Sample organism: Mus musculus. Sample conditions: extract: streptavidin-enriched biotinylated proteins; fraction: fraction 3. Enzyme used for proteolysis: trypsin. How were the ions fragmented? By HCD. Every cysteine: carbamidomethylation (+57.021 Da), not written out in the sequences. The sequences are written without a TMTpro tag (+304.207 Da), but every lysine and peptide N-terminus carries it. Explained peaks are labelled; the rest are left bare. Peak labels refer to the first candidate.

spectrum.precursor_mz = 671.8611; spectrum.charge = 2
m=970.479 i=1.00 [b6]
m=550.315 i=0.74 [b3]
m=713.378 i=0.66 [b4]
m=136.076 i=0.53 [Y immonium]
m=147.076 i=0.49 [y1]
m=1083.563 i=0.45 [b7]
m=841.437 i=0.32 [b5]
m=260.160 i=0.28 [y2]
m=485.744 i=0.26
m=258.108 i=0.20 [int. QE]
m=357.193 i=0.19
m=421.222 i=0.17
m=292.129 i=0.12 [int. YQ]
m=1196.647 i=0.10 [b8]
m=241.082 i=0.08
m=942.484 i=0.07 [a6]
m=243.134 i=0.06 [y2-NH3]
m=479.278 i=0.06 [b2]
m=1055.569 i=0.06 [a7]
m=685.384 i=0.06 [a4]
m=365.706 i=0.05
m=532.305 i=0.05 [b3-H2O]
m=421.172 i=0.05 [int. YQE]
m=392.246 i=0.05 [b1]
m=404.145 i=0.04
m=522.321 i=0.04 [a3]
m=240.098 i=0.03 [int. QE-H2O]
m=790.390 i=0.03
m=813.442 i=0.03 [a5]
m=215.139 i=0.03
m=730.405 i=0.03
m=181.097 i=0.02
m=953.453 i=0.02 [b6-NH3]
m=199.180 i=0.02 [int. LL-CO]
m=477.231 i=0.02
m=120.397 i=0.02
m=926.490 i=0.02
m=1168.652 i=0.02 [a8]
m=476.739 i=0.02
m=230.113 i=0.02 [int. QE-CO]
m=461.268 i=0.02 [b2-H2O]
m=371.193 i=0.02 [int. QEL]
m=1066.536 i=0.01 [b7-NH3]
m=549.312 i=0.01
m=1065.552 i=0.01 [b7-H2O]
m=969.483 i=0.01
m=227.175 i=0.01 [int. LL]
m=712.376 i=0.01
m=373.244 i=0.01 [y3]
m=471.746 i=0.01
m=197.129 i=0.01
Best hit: SSAYQELLQ [confident, 99%]
Mods: only the fixed ones
Elemental formula: C53[13C]7H96N12[15N]2O20
Explained intensity: 84%
Bond coverage: 8 of 8
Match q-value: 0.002
From protein: Regulator of G-protein signaling 7 (Rgs7, O54829)
Termini: one end was not made by the enzyme